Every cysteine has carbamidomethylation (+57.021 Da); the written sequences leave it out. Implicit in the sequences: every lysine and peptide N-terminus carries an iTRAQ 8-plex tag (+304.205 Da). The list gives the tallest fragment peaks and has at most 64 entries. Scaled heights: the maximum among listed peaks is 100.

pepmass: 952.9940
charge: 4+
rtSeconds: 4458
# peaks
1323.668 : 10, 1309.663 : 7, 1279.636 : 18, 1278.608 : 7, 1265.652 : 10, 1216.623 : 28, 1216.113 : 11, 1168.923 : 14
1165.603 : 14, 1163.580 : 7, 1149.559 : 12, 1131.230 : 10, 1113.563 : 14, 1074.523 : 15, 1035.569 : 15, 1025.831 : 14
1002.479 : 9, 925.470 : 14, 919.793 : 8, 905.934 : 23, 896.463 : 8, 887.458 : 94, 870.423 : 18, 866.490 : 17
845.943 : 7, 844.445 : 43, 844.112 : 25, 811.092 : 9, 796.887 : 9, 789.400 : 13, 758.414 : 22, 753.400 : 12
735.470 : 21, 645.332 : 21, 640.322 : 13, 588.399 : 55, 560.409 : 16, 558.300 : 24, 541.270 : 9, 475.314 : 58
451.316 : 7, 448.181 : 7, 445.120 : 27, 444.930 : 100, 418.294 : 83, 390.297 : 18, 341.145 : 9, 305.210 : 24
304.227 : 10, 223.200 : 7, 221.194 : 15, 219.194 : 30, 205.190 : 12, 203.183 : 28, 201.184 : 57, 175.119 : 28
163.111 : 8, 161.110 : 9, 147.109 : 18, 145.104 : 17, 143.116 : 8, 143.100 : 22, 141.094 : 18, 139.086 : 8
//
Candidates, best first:
1. IGIFGQDEDVTSKAFTGREFDELSPSAQR (0.99)
Formula: C153[13C]14H262N44[15N]2O55
Mass error: -1.6 ppm
Explained intensity: 59%
Bond coverage: 19 of 28
Order taken from the database: G5-D7, E8-D9, S12-K13, T16-R18, P25-Q28
Fragment annotation: {"175.119": "y1", "305.210": "intact tag", "390.297": "a1", "418.294": "b1", "448.181": "int. FGQD", "475.314": "b2", "541.270": "y5-17", "558.300": "y5", "560.409": "a3", "588.399": "b3", "645.332": "y6", "735.470": "b4", "758.414": "y7", "796.887": "y14^2+", "811.092": "y19^3+", "844.112": "y20^3+", "844.445": "b18^3+", "870.423": "y15^2+", "887.458": "y8", "905.934": "y16^2+", "925.470": "y22^3+", "1002.479": "y9", "1035.569": "b7", "1074.523": "y26^3+", "1113.563": "y17-17^2+", "1131.230": "y28^3+", "1149.559": "y10", "1165.603": "y18^2+", "1216.113": "y19^2+", "1216.623": "y19^2+ isotope", "1265.652": "y20^2+", "1278.608": "y11", "1279.636": "b9"}

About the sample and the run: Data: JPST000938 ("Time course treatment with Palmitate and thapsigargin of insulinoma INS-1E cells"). Origin (species): Rattus rattus. Experimental condition: material: INS-1E insulinoma cells; strain: INS-1E. Proteins were proteolysed with trypsin. Fragment spectra were generated by HCD and measured on LTQ Orbitrap Velos.